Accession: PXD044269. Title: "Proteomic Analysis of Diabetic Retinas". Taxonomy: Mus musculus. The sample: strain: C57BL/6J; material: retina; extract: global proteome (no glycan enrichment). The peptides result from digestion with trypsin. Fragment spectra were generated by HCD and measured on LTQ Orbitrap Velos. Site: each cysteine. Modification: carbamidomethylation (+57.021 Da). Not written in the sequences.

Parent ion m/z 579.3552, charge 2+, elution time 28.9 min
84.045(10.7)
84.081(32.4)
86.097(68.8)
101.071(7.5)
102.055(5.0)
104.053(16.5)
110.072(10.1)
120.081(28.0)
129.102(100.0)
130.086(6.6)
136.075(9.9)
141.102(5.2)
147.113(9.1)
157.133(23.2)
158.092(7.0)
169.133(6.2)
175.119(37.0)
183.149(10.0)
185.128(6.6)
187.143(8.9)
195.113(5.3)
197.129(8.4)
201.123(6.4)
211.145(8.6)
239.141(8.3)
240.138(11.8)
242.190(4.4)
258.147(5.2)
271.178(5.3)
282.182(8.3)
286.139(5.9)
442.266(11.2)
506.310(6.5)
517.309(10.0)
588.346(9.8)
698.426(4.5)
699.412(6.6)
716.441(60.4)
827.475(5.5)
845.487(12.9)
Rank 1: ALKEPLAFLR - firm
Modifications: none
Calculated monoisotopic mass: 1156.6968 Da
Error: -0.8 ppm
From protein: Isoform 2 of Synaptoporin (Synpr, Q8BGN8-2)
Residues: 15-24
Organism: Mus musculus
Order taken from the database: A1-L2, P5-L6, A7-L9
Peak labels: 84.045 is imm. E-H2O, 84.081 is imm. K-NH3, 86.097 is imm. L/I, 102.055 is imm. E, 120.081 is imm. F, 157.133 is a2, 158.092 is y1-NH3, 175.119 is y1, 183.149 is PL-CO internal, 185.128 is b2, 211.145 is PL internal, 271.178 is y2-NH3, 282.182 is PLA internal, 442.266 is b4, 506.310 is y4, 699.412 is y6-NH3, 716.441 is y6, 827.475 is y7-H2O, 845.487 is y7